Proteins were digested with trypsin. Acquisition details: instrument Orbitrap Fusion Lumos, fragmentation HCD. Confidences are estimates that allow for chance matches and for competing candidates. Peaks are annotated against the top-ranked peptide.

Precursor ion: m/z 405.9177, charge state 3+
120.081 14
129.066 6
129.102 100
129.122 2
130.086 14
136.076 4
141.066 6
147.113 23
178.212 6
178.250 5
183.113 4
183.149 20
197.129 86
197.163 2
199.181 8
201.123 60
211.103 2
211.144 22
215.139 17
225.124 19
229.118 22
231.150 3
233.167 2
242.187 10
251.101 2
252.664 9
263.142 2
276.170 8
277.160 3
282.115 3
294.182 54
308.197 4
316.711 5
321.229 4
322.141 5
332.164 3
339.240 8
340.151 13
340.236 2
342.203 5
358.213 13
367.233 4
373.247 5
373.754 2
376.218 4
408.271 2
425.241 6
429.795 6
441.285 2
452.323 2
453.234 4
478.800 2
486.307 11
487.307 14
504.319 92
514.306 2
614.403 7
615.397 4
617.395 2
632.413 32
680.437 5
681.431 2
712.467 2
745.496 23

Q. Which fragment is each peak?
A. 147.113 (y1); 294.182 (y2); 504.319 (y4); 252.664 (y4^2); 632.413 (y5); 316.711 (y5^2); 745.496 (y6); 429.795 (y7^2); 487.307 (y8^2); 129.102 (y1-H2O); 130.086 (y1-NH3); 276.170 (y2-H2O); 486.307 (y4-H2O); 308.197 (y5-NH3^2); 225.124 (b2-H2O); 340.151 (b3-H2O); 453.234 (b4-H2O); 215.139 (a2); 183.149 (internal PI-CO); 201.123 (internal LD-CO); 211.144 (internal PI); 229.118 (internal LD); 242.187 (internal LK); 339.240 (internal LKP); 342.203 (internal LDL); 358.213 (internal PIF); 452.323 (internal LLKP); 120.081 (imm. F)

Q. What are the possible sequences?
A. ELDLLKPIFK
Confidence in the match: 99%

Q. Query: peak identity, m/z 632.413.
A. The peak at m/z 632.413 is the ion y5, which here means the last 5 residues (KPIFK), charge 1+.

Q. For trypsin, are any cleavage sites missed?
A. The peptide contains none.

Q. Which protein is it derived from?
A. Uncharacterized protein (I4F81_006331, A0ACC3C0V2, Pyropia yezoensis), residues 355 to 364 (not unique: other genes encoding it, 1).

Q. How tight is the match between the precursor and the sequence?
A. Calculation gives m/z 405.9164, hence an error of +3.1 ppm.